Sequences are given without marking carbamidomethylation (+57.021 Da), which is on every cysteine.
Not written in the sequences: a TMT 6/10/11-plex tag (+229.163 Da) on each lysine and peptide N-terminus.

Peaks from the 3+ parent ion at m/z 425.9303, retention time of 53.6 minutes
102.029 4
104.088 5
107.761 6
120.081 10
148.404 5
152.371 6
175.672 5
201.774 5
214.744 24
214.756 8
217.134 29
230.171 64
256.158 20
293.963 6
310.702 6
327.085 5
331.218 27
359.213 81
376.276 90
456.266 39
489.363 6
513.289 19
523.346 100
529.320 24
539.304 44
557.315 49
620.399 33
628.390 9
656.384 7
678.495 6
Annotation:
- y1 +K, 376.276
- y2 +F, 523.346
- y3 +P, 620.399
- y3²⁺, 310.702
- b1 +E, 359.213
- b2 +P, 456.266
- b3 +T, 557.315
- b4 +V, 656.384
- b3-H2O, 539.304
- a1, 331.218
- a3, 529.320
- a4, 628.390
- imm. F, 120.081
- whole tag, 230.171
Leading candidate: EPTVPFK
Estimated confidence: firm
Could also be: none found
Modified residues: only the fixed ones
Chemical formula: C55[13C]8H100N10[15N]2O15
Calculated monoisotopic mass: 1274.7640 Da
Error: +4.0 ppm
Share of listed intensity explained: 79%
From protein: Obscurin (Obscn, A2AAJ9)
Observed mass: 1274.769 Da
Residues the ladder does not order: none

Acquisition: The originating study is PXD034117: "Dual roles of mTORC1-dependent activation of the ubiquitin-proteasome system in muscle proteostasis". Source species: Mus musculus. The sample: material: skeletal muscle. The digesting enzyme was trypsin. The measurements were made on Q Exactive HF.